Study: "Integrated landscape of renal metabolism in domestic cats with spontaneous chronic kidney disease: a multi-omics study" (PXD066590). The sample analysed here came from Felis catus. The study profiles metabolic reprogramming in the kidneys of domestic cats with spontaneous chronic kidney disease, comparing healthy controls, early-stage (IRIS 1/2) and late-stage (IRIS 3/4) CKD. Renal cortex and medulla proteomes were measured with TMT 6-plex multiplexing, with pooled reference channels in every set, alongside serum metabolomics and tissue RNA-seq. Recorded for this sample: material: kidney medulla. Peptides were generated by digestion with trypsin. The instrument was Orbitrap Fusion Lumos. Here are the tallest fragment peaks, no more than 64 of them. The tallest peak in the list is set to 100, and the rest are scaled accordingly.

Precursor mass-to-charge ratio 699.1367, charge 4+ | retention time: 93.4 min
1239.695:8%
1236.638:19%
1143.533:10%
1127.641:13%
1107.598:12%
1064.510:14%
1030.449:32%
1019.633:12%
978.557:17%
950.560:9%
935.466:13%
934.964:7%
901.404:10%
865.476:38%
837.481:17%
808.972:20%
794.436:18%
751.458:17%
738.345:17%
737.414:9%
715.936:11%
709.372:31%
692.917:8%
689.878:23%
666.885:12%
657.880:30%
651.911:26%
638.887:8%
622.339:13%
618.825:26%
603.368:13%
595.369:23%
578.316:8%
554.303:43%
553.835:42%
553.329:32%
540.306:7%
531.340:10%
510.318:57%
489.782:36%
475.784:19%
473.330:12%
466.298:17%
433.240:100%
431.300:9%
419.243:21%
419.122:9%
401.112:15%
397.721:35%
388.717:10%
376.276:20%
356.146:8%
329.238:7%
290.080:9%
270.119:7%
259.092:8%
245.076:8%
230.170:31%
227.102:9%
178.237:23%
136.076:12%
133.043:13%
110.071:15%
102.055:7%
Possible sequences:
* [+229.1629]-QYTSPEEIDAQLQAEK[+229.1629]QK[+229.1629], 99%
Chemical formula: C114[13C]12H204N27[15N]3O40
Mass error: +0.4 ppm
Matched intensity: 21%
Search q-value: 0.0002
Species: Felis catus
Precursor neutral mass: 2792.518 Da
Peak identities: y1 +K[+229.1629] (376.276), y3 2+ +K[+229.1629]Q (431.300), y5 2+ +AE (531.340), y6 2+ +Q (595.369), y7 2+ +L (651.911), y8 2+ +Q (715.936), y9 2+ +A (751.458), y10 2+ +D (808.972), b3 +[+229.1629]-QYT (622.339), b4 +S (709.372), b6 +PE (935.466), b7 +E (1064.510), immonium E (102.055), immonium Y (136.076), cleaved tag (230.170)